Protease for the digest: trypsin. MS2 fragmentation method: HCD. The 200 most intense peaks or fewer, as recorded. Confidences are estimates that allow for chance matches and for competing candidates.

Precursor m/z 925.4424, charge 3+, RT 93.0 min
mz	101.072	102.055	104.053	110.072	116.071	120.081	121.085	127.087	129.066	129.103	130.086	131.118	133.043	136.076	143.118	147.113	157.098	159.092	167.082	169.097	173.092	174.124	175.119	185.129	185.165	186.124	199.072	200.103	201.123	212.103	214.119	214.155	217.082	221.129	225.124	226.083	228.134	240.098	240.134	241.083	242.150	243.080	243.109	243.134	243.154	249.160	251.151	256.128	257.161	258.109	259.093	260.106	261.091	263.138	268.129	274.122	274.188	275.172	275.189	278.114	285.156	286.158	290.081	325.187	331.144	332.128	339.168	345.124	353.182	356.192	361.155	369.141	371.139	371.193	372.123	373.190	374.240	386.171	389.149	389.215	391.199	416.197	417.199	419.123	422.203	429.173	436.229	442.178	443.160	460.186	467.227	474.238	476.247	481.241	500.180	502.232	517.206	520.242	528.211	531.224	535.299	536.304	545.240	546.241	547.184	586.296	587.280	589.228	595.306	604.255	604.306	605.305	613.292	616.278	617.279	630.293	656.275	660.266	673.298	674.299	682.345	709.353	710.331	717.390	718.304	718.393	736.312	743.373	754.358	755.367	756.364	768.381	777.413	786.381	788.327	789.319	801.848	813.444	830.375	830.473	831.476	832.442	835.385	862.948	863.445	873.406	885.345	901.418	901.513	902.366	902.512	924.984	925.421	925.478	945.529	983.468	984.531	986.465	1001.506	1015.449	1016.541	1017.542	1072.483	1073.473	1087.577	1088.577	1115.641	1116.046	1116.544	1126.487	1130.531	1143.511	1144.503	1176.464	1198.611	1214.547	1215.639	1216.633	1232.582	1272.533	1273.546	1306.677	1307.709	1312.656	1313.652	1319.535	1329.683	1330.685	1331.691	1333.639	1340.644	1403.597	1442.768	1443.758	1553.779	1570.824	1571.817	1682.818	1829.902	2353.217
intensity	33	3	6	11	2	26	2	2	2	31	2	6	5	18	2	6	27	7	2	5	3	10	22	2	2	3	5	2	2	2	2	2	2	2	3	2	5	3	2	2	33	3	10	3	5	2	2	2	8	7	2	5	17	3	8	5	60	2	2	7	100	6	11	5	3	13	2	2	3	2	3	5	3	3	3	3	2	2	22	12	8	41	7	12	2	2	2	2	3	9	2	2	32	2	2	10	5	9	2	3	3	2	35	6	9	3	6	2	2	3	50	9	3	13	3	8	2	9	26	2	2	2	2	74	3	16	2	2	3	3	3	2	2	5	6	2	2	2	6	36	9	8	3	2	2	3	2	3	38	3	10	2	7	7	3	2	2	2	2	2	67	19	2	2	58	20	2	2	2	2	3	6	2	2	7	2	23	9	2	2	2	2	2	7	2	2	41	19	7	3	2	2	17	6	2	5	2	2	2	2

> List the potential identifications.
(+43.01)-LQMEAGLC(+57.02)EEQLNQADALLQSDVR (high)

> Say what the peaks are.
y1 = 175.119 | y2 = 274.188 | y3 = 389.215 | y4 = 476.247 | y5 = 604.306 | y6 = 717.390 | y7 = 830.473 | y8 = 901.513 | y9 = 1016.541 | y10 = 1087.577 | y11 = 1215.639 | y12 = 1329.683 | y13 = 1442.768 | y14 = 1570.824 | b1 = 157.098 | b2 = 285.156 | b3 = 416.197 | b4 = 545.240 | b5 = 616.278 | b6 = 673.298 | b7 = 786.381 | y5-H2O = 586.296 | y5-NH3 = 587.280 | y7-NH3 = 813.444 | y11-NH3 = 1198.611 | y12-NH3 = 1312.656 | y17-NH3++ = 986.465 | b2-NH3 = 268.129 | b4-NH3 = 528.211 | b6-NH3 = 656.275 | a1 = 129.103 | a2 = 257.161 | int(AG) = 129.066 | int(AL) = 185.129 | int(QA) = 200.103 | int(QL-CO) = 214.155 | int(LN) = 228.134 | int(EQ-H2O) = 240.098 | int(EE-H2O) = 241.083 | int(QL) = 242.150 | int(ME-H2O) = 243.080 | int(NQ) = 243.109 | int(EQ) = 258.109 | int(EE) = 259.093 | int(QM) = 260.106 | int(ME) = 261.091 | int(LC(+57.02)) = 274.122 | int(C(+57.02)E) = 290.081 | int(GLC(+57.02)) = 331.144 | int(MEA) = 332.128 | int(EQL-H2O) = 353.182 | int(QLN) = 356.192 | int(QME-H2O) = 371.139 | int(EQL) = 371.193 | int(QADA) = 386.171 | int(QME) = 389.149 | int(C(+57.02)EE) = 419.123 | int(NQAD) = 429.173 | int(QMEA) = 460.186 | int(C(+57.02)EEQ) = 547.184 | immonium Q = 101.072 | immonium E = 102.055 | immonium M = 104.053 | immonium C(cam) = 133.043 | y2 isotope = 275.189 | b2 isotope = 286.158 | b3 isotope = 417.199 | b4 isotope = 546.241 | y5 isotope = 605.305 | b5 isotope = 617.279 | b6 isotope = 674.299 | y6 isotope = 718.393 | y7 isotope = 831.476 | y8 isotope = 902.512 | y9 isotope = 1017.542 | y10 isotope = 1088.577 | y11 isotope = 1216.633 | y12-NH3 isotope = 1313.652 | y12 isotope = 1330.685 | y12 2nd isotope = 1331.691 | y14 isotope = 1571.817

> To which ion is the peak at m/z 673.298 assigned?
m/z 673.298 is labelled b6, which refers to the first 6 residues (LQMEAG), charge 1+.